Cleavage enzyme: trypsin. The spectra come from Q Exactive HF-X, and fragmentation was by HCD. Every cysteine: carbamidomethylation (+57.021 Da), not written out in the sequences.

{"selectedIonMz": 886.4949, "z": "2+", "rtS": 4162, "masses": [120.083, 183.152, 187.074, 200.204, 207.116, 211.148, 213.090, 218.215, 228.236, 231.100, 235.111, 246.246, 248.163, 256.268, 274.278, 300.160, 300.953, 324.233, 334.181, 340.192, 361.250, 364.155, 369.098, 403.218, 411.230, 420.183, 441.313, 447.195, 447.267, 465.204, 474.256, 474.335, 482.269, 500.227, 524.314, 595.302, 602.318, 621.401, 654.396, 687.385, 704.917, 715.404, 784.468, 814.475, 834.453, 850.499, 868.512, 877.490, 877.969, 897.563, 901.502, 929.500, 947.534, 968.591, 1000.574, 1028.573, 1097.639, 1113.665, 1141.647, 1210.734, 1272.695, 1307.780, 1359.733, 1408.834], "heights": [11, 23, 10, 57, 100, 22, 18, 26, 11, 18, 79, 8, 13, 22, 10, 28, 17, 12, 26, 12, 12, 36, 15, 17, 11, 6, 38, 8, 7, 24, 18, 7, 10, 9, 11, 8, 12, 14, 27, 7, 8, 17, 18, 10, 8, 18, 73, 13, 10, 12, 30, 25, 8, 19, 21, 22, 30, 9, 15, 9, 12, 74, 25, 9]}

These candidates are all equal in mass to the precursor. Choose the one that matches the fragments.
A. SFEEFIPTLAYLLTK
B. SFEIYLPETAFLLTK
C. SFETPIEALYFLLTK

C

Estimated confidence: very strong
Assigned peaks:
  120.083 immonium F
  207.116 a2
  235.111 b2
  248.163 y2
  340.192 int PIE
  361.250 y3
  364.155 b3
  411.230 int PIEA
  447.195 b4-H2O
  465.204 b4
  474.335 y4
  524.314 int PIEAL
  621.401 y5
  654.396 y11^2+
  687.385 int PIEALY
  704.917 y12^2+
  784.468 y6
  877.490 prec-H2O^2+
  897.563 y7
  968.591 y8
  1097.639 y9
  1210.734 y10
  1307.780 y11
  1408.834 y12